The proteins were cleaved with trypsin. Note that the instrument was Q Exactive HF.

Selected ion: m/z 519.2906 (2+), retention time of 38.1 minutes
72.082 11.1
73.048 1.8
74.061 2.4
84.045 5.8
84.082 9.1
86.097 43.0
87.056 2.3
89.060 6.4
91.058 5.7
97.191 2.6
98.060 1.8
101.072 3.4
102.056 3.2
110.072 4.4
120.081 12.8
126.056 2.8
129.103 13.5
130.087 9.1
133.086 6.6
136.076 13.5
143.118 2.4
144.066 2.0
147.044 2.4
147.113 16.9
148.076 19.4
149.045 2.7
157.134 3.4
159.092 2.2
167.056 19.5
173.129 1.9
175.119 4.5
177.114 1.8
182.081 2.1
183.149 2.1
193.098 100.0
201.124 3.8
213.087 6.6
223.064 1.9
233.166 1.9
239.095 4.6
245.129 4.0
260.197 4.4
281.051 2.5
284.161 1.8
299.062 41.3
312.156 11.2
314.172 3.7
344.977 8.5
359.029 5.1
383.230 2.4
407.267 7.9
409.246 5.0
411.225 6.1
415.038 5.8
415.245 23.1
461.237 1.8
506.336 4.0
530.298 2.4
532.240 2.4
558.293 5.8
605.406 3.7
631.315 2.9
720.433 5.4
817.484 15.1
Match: [+57.0215]-YPDVVFLK
Match confidence: 85%
Mods: carbamidomethylation on the N-terminus
Formula: C51H76N10O13
Mass error: +7.0 ppm
Explained intensity: 58%
Bonds covered: 7 of 7
Interpreted peaks: y1 147.113, y2 260.197, y3 407.267, y4 506.336, y5 605.406, y6 720.433, y7 817.484, y7^2+ 409.246, b4 532.240, b5 631.315, y1-H2O 129.103, y1-NH3 130.087, a1 193.098, PD internal 213.087, PDV internal 312.156, DVV internal 314.172, PDVV internal 411.225, PDVVF internal 558.293, imm. V 72.082, imm. K-NH3 84.082, imm. L/I 86.097, imm. F 120.081, imm. Y 136.076